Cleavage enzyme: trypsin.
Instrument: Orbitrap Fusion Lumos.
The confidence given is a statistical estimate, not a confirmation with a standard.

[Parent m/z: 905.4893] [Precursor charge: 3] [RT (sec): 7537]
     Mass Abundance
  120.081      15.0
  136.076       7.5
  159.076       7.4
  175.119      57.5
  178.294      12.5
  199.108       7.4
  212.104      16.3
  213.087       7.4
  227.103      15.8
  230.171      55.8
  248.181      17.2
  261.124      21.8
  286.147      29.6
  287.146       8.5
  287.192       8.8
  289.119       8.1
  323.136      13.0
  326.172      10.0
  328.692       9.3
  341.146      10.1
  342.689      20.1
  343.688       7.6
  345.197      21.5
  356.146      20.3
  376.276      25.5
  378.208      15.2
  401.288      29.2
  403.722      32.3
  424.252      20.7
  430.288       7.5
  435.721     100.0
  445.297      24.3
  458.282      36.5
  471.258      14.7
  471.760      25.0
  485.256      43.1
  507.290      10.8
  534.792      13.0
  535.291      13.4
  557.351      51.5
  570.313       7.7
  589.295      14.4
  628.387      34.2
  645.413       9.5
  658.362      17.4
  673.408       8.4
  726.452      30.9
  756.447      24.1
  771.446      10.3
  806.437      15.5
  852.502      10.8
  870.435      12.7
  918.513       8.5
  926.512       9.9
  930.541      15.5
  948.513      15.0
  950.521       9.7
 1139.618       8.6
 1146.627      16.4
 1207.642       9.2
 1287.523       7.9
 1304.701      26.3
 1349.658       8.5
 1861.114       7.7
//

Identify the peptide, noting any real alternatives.
(+229.16)-GHM(+15.99)LADVVAIIGTQDIVFGEIDR (confidence 99%)

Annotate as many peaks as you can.
immonium F	120.081
y(1)	175.119
whole tag	230.171
b(3)^2+	286.147
b(1)	287.192
b(4)^2+	342.689
b(5)^2+	378.208
b(2)	424.252
b(6)^2+	435.721
b(7)^2+	485.256
b(3)-CH4SO	507.290
b(8)^2+	534.792
b(8)^2+ iso1	535.291
b(9)^2+	570.313
y(5)	589.295
b(6)-CH4SO	806.437
b(6)	870.435
y(8)	948.513
b(9)	1139.618